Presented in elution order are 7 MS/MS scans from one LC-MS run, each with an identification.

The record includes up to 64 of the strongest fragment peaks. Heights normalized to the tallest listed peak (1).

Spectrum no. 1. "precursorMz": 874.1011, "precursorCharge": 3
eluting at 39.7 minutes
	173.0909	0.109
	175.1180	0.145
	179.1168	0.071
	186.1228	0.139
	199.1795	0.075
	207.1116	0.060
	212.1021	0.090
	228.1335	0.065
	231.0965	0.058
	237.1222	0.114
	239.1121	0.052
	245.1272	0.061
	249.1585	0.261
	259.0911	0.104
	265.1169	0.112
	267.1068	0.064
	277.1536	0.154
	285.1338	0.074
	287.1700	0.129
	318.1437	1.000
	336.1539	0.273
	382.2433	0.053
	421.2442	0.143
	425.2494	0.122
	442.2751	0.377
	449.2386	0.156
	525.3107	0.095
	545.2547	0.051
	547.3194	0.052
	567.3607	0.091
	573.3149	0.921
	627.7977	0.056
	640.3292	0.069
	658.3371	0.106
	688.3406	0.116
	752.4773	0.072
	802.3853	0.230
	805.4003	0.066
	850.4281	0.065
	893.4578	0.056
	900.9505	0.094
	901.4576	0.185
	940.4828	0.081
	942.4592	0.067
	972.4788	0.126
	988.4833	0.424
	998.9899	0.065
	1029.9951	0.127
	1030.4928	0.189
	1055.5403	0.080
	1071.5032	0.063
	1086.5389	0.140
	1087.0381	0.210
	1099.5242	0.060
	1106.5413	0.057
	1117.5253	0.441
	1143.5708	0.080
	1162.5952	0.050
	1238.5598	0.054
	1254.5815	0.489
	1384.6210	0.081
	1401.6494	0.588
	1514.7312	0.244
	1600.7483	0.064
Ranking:
1) ATYLIDE[+14.0157]TGKIFHESVNDMPLGR, probability 90%
Theoretical neutral mass: 2619.3003 Da
Mass error: -7.2 ppm
Explained intensity: 82%
Peak identities: 175.1180 y1, 442.2751 y4, 573.3149 y5, 688.3406 y6, 802.3853 y7, 901.4576 y8, 988.4833 y9, 1117.5253 y10, 1254.5815 y11, 627.7977 y11^2+, 1401.6494 y12, 1514.7312 y13, 850.4281 y15^2+, 900.9505 y16^2+, 972.4788 y17^2+, 1029.9951 y18^2+, 1086.5389 y19^2+, 173.0909 b2, 336.1539 b3, 449.2386 b4, 425.2494 y4-NH3, 1099.5242 y10-H2O, 1384.6210 y12-NH3, 318.1437 b3-H2O, 421.2442 a4, 186.1228 int GK, 231.0965 int DE[+14.0157]-CO, 237.1222 int TY-CO, 239.1121 int HE-CO, 249.1585 int YL-CO, 259.0911 int DE[+14.0157], 265.1169 int TY, 267.1068 int HE, 277.1536 int YL, 285.1338 int FH, 287.1700 int TGK, 1030.4928 y18^2+ isotope, 1087.0381 y19^2+ isotope

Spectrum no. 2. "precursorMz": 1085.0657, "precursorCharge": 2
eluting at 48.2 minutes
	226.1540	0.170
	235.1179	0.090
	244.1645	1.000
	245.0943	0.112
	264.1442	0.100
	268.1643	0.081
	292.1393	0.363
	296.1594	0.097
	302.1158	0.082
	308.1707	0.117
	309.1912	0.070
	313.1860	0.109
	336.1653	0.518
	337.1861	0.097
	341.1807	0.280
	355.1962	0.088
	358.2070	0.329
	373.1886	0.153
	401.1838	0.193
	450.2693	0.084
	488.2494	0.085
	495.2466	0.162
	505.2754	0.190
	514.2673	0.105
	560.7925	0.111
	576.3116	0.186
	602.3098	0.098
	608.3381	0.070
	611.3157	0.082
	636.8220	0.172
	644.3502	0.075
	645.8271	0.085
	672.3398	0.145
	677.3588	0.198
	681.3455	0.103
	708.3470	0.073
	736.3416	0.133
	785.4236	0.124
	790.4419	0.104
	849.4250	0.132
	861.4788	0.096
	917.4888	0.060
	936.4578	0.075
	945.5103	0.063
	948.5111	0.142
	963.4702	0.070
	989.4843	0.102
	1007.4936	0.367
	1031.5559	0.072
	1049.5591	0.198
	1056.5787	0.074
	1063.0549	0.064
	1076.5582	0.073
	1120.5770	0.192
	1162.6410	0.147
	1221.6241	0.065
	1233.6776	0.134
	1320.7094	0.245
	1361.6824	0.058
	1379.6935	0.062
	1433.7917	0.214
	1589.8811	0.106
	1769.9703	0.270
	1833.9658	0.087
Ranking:
1) [+26.0157]-TAHPM[+15.9949]GVLSALTSALTAFNPK, probability 85%
Theoretical neutral mass: 2168.1300 Da
Mass error: -6.0 ppm
Explained intensity: 82%
Peak identities: 244.1645 y2, 358.2070 y3, 505.2754 y4, 576.3116 y5, 677.3588 y6, 790.4419 y7, 861.4788 y8, 948.5111 y9, 1049.5591 y10, 1162.6410 y11, 1233.6776 y12, 1320.7094 y13, 1433.7917 y14, 1589.8811 y16, 1833.9658 y18, 917.4888 y18^2+, 336.1653 b3, 736.3416 b7, 849.4250 b8, 936.4578 b9, 1007.4936 b10, 1120.5770 b11, 560.7925 b11^2+, 1221.6241 b12, 611.3157 b12^2+, 1379.6935 b14, 226.1540 y2-H2O, 341.1807 y3-NH3, 488.2494 y4-NH3, 1031.5559 y10-H2O, 608.3381 y12-H2O^2+, 1769.9703 y18-CH4SO, 672.3398 b7-CH4SO, 785.4236 b8-CH4SO, 989.4843 b10-H2O, 495.2466 b10-H2O^2+, 1056.5787 b11-CH4SO, 602.3098 b12-H2O^2+, 645.8271 b13-H2O^2+, 1361.6824 b14-H2O, 681.3455 b14-H2O^2+, 308.1707 a3, 708.3470 a7, 1076.5582 parent-NH3^2+, 235.1179 int HP, 245.0943 int PM[+15.9949], 302.1158 int PM[+15.9949]G, 401.1838 int PM[+15.9949]GV, 514.2673 int PM[+15.9949]GVL

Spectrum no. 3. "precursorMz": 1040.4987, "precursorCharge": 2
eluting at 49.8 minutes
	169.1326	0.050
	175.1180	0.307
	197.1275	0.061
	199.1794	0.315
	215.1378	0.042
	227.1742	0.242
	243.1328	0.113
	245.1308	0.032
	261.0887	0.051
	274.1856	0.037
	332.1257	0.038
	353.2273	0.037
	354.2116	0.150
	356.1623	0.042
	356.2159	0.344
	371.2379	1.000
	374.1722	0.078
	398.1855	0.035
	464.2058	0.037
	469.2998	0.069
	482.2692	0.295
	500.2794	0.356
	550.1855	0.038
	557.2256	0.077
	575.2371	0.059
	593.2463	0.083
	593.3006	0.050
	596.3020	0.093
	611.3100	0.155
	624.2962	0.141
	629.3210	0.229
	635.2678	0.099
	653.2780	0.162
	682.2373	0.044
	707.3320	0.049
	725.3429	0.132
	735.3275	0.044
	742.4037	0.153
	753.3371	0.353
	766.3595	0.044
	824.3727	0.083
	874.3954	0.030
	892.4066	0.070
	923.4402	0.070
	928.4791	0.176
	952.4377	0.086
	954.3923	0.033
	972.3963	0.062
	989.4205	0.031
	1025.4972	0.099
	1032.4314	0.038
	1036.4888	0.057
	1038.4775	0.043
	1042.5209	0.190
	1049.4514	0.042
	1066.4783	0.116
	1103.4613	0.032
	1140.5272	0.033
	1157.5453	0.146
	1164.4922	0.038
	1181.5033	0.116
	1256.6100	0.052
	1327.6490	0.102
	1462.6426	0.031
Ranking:
1) IIELMEAVDNWIEEPVR + an aluminium ion in place of three protons (+23.958 Da) (site open), probability 90%
Peak identities: 175.1180 y1, 274.1856 y2, 371.2379 y3, 500.2794 y4, 629.3210 y5, 742.4037 y6, 928.4791 y7, 1042.5209 y8, 1157.5453 y9, 1256.6100 y10, 1327.6490 y11, 227.1742 b2, 356.2159 b3, 469.2998 b4, 753.3371 b6, 824.3727 b7, 923.4402 b8, 1038.4775 b9, 353.2273 y3-H2O, 354.2116 y3-NH3, 482.2692 y4-H2O, 611.3100 y5-H2O, 1025.4972 y8-NH3, 1140.5272 y9-NH3, 1462.6426 y12-H2O, 735.3275 b6-H2O, 199.1794 a2, 725.3429 a6, 169.1326 int PV-CO, 197.1275 int PV, 215.1378 int IE-CO, 243.1328 int IE, 245.1308 int LM, 356.1623 int ELM-H2O, 374.1722 int ELM

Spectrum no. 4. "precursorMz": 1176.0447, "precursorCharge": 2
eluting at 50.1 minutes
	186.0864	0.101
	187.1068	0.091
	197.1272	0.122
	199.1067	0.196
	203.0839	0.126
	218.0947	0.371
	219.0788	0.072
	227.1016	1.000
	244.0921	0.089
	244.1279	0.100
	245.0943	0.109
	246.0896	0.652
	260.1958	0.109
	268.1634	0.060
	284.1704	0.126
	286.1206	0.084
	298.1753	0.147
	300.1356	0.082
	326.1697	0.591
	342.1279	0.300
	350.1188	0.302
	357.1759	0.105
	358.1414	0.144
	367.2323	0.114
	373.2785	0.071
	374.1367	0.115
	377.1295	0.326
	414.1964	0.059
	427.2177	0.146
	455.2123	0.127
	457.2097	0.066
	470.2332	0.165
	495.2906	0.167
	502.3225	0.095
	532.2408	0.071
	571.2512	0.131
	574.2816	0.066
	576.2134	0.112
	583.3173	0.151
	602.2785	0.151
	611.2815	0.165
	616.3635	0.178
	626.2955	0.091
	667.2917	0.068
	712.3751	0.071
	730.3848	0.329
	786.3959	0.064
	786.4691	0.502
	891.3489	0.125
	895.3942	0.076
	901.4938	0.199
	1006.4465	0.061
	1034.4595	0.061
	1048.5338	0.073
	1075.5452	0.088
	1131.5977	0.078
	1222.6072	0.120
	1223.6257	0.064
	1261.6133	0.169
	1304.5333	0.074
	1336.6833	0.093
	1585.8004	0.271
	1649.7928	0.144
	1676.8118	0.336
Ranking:
1) [+43.0058]-MAMPEVPEDIFM[+15.9949]DGLNELLK, probability 85%
Theoretical neutral mass: 2350.0895 Da
Mass error: -6.2 ppm
Explained intensity: 44%
Peak identities: 260.1958 y2, 373.2785 y3, 502.3225 y4, 616.3635 y5, 786.4691 y7, 901.4938 y8, 1048.5338 y9, 1649.7928 y14, 246.0896 b2, 377.1295 b3, 1131.5977 y10-CH4SO, 1585.8004 y14-CH4SO, 218.0947 a2, 300.1356 int AMP, 326.1697 int PEV, 342.1279 int PED, 357.1759 int LNE, 358.1414 int MPE, 414.1964 int GLNE, 455.2123 int EVPE, 457.2097 int MPEV, 602.2785 int PEDIF, 667.2917 int PEVPED

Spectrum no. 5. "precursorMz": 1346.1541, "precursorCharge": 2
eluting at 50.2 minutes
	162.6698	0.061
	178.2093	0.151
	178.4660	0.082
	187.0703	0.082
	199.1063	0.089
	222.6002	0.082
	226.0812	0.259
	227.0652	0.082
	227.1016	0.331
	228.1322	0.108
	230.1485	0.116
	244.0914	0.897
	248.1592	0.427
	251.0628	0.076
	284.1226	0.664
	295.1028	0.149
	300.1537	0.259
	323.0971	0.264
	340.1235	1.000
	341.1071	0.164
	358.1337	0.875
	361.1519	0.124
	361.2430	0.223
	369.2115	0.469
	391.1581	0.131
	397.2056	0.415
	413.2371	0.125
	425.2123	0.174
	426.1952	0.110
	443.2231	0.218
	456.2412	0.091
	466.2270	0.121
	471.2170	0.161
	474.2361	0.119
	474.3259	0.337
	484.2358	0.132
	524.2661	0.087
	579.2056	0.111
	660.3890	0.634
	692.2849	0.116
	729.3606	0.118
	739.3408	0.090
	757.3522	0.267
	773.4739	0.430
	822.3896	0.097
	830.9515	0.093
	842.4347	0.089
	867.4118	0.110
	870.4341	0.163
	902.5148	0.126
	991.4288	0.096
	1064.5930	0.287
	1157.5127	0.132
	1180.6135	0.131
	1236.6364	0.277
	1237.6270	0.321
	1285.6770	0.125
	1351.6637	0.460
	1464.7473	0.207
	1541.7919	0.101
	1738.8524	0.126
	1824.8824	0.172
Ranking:
1) ENNLPEGISC[+57.0215]LIN[+0.9840]GDYQIGELLTK, probability 90%
2) ENNLPEGISC[+57.0215]LINGDYQ[+0.9840]IGELLTK, probability 10%
Positional isomers that this scan does not fully resolve.
Theoretical neutral mass: 2690.3109 Da
Mass error: -6.4 ppm
Explained intensity: 69%
Peak identities (top candidate): 248.1592 y2, 361.2430 y3, 474.3259 y4, 660.3890 y6, 773.4739 y7, 1064.5930 y9, 1236.6364 y11, 1351.6637 y12, 1464.7473 y13, 1824.8824 y16, 244.0914 b2, 358.1337 b3, 471.2170 b4, 867.4118 b8, 230.1485 y2-H2O, 226.0812 b2-H2O, 227.0652 b2-NH3, 340.1235 b3-H2O, 341.1071 b3-NH3, 443.2231 a4, 187.0703 int EG, 199.1063 int PE-CO, 227.1016 int PE, 228.1322 int NL, 284.1226 int PEG, 300.1537 int EGI, 361.1519 int ISC[+57.0215], 397.2056 int LPEG, 413.2371 int IGEL, 474.2361 int ISC[+57.0215]L, 484.2358 int PEGIS

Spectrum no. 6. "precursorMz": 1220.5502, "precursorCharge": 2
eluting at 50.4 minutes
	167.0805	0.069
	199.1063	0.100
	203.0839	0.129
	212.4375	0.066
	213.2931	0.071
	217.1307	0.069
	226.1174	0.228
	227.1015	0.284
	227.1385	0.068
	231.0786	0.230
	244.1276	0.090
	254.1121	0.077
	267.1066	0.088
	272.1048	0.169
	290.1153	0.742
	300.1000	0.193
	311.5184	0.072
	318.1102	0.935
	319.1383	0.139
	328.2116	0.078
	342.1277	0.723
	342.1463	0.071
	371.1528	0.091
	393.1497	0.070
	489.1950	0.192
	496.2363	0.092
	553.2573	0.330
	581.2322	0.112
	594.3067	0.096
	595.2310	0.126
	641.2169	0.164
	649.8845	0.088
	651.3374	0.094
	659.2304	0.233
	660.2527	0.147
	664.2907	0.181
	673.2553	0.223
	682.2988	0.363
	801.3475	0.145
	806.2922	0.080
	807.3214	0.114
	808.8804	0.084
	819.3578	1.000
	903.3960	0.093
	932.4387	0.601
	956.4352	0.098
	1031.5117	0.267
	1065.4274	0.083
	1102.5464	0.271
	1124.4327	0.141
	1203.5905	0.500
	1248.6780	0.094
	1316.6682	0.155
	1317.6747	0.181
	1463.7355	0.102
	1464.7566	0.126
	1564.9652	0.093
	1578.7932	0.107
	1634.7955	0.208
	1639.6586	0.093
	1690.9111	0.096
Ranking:
1) [+42.0106]-MGSPEDFGNFITAVIHEGSFDK, probability 85%
Theoretical neutral mass: 2439.1053 Da
Mass error: -8.0 ppm
Explained intensity: 76%
Peak identities: 496.2363 y4, 553.2573 y5, 682.2988 y6, 819.3578 y7, 932.4387 y8, 1031.5117 y9, 1102.5464 y10, 1203.5905 y11, 1316.6682 y12, 1463.7355 y13, 1634.7955 y15, 231.0786 b2, 318.1102 b3, 659.2304 b6, 806.2922 b7, 1124.4327 b10, 244.1276 y2-H2O, 664.2907 y6-H2O, 801.3475 y7-H2O, 300.1000 b3-H2O, 641.2169 b6-H2O, 203.0839 a2, 290.1153 a3, 199.1063 int PE-CO, 227.1015 int PE, 267.1066 int HE, 319.1383 int FGN, 342.1277 int PED, 371.1528 int GSPE, 489.1950 int PEDF, 660.2527 int PEDFGN, 1317.6747 y12 isotope

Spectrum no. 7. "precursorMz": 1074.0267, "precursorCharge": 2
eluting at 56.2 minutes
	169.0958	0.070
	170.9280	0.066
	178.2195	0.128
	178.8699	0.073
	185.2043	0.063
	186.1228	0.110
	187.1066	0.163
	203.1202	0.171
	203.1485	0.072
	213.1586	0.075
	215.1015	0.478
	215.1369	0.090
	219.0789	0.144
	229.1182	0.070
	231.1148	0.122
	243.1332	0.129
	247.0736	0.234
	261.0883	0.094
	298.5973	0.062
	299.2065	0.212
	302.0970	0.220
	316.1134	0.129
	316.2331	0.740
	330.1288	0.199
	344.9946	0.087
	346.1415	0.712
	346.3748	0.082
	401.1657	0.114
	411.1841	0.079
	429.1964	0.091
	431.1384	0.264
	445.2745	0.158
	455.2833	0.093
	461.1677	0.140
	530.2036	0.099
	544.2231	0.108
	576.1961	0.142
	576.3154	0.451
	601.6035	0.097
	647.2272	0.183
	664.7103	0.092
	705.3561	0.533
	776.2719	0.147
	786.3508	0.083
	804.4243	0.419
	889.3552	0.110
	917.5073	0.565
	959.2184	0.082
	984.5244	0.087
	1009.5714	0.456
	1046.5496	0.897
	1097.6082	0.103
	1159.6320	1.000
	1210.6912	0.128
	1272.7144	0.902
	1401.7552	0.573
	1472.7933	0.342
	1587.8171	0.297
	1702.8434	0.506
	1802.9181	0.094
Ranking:
1) VDMVDDAELLELVEMEIR[+28.0313], probability 90%
Theoretical neutral mass: 2146.0538 Da
Mass error: -6.9 ppm
Explained intensity: 81%
Peak identities: 203.1485 y1, 316.2331 y2, 445.2745 y3, 576.3154 y4, 705.3561 y5, 804.4243 y6, 917.5073 y7, 1046.5496 y8, 1159.6320 y9, 1272.7144 y10, 1401.7552 y11, 1472.7933 y12, 1587.8171 y13, 1702.8434 y14, 215.1015 b2, 346.1415 b3, 186.1228 y1-NH3, 299.2065 y2-NH3, 187.1066 a2, 203.1202 int MV-CO, 213.1586 int LV, 215.1369 int EL-CO, 219.0789 int DM-CO, 229.1182 int VE, 231.1148 int MV, 243.1332 int EL, 247.0736 int DM, 261.0883 int EM, 302.0970 int DDA, 316.1134 int DAE, 330.1288 int VDD, 401.1657 int VDDA, 429.1964 int DAEL, 431.1384 int DDAE, 455.2833 int LELV, 461.1677 int DMVD

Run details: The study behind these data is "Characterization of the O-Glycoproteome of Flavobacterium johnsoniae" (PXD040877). Source organism: Flavobacterium johnsoniae UW101. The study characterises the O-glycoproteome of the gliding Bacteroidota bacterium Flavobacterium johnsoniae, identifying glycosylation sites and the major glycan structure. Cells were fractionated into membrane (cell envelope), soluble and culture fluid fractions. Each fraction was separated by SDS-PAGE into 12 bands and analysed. Recorded for this sample: strain: UW101; material: soluble fraction; extract: SDS-PAGE gel bands, trypsin digest. The peptides result from digestion with trypsin. For these measurements the instrument was Orbitrap Fusion Lumos.